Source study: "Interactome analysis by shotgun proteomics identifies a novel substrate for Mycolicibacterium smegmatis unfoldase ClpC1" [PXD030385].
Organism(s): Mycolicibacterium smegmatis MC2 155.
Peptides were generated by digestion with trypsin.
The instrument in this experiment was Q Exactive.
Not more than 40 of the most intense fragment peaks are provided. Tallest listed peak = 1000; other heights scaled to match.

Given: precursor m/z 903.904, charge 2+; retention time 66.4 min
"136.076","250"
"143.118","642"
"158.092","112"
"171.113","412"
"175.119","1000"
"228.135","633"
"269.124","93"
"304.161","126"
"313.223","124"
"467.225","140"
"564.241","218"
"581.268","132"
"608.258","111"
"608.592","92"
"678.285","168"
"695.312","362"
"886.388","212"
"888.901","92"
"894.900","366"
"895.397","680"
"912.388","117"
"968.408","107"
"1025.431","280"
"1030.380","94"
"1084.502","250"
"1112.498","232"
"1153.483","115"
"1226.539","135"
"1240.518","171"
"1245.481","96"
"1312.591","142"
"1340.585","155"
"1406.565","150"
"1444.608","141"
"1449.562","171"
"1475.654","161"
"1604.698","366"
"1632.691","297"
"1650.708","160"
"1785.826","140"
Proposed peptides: unassigned